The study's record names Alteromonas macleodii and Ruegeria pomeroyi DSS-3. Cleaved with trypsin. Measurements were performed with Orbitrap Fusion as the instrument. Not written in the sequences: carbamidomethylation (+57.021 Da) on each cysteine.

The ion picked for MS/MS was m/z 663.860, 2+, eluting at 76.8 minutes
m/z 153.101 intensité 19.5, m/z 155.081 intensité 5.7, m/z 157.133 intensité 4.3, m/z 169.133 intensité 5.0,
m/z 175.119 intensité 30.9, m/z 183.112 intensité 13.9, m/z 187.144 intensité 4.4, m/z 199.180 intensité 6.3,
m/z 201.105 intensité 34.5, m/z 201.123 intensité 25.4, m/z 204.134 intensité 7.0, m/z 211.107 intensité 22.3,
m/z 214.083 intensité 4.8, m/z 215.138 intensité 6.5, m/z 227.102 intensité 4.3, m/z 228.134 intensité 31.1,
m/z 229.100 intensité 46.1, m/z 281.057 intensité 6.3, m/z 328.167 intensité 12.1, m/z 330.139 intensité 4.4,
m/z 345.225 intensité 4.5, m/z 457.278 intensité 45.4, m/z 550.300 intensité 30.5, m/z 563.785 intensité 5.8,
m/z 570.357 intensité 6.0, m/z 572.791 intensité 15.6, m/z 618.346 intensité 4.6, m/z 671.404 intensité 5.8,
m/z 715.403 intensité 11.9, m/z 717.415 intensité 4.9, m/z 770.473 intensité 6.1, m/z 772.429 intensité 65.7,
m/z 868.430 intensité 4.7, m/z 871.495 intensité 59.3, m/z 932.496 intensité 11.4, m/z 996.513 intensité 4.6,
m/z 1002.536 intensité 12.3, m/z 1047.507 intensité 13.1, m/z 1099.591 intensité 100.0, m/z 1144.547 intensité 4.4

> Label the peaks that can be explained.
175.119 [y1 +R], 715.403 [y7], 772.429 [y8 +G], 871.495 [y9 +V], 1002.536 [y10 +M], 1099.591 [y11 +P], 550.300 [y11++], 228.134 [b2 +VQ], 211.107 [b2-NH3], 155.081 [GP internal], 183.112 [SL-H2O internal], 201.105 [PM-CO internal], 201.123 [SL internal], 229.100 [PM internal], 328.167 [PMV internal]

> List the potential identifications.
VQPMVGGPVSLSR (confidence 0.99)

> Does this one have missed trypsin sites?
None.